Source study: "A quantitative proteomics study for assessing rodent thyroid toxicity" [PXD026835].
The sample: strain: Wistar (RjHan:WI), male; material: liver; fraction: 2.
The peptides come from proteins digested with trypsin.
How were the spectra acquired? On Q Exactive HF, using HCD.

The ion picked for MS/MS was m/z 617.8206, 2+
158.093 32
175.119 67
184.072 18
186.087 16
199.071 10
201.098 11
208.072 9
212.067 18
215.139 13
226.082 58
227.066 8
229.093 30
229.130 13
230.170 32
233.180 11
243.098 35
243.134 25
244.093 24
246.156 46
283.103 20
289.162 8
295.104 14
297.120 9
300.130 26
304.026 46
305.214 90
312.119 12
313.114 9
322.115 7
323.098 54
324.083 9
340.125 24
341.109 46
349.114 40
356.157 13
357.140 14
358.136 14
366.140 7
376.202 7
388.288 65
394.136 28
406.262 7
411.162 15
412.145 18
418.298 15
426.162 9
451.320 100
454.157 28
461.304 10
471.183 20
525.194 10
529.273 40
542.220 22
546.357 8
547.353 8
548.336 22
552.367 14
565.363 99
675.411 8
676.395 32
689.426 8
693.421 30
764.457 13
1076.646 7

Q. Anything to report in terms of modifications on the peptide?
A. Yep: acetylation on the N-terminus and a TMTpro tag on K8.

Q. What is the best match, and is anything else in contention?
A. (+42.01)-AENNAQNK(+304.21)
Probability: 0.99

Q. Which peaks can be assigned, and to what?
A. 451.320 y(1); 565.363 y(2); 305.214 intact tag; 243.098 b(2); 676.395 y(3)-NH3; 693.421 y(3); 454.157 b(4)-NH3; 300.130 int. NNA; 340.125 int. ENN-H2O; 542.220 b(5); 548.336 y(2)-NH3; 471.183 b(4); 358.136 int. ENN; 357.140 b(3); 764.457 y(4); 525.194 b(5)-NH3; 675.411 y(3)-H2O; 547.353 y(2)-H2O

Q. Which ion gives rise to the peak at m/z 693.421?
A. The annotation at m/z 693.421 is y(3), which stands for the last 3 residues (QNK), charge 1+.

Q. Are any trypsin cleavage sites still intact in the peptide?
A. No.